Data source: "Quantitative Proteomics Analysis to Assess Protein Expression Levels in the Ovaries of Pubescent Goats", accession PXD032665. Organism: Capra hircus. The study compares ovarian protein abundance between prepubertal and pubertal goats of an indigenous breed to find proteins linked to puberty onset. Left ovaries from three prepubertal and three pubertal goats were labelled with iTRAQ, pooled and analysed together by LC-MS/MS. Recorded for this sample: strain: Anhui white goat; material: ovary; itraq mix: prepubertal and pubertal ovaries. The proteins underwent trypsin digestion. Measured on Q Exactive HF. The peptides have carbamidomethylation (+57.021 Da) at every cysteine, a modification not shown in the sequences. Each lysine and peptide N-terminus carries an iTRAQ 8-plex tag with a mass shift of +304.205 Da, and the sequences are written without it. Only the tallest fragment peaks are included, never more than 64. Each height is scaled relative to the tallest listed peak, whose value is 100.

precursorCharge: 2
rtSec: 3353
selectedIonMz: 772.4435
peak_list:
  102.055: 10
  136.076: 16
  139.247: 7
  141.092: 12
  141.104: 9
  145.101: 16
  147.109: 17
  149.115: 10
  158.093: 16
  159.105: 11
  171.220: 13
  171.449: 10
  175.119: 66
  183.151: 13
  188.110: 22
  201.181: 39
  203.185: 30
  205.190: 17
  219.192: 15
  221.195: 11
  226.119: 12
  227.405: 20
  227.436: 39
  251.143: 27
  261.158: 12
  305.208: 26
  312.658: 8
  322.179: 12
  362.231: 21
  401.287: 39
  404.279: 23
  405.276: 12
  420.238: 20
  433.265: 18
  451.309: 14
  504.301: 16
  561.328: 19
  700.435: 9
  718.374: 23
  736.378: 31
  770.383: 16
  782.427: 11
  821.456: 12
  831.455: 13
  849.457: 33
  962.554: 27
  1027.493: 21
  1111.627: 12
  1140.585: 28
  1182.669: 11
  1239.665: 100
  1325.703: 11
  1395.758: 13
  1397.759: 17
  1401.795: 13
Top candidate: GAAGPWALDLLR - 99%
Mods: only the fixed ones
Formula: C64[13C]7H114N19[15N]O18
Precursor mass error: -6.5 ppm
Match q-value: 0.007
Peaks accounted for: 175.119 is y1; 401.287 is y3; 700.435 is y6; 1111.627 is y10; 1182.669 is y11; 362.231 is b1; 433.265 is b2; 504.301 is b3; 561.328 is b4; 158.093 is y1-NH3; 405.276 is a2; 226.119 is int. AGP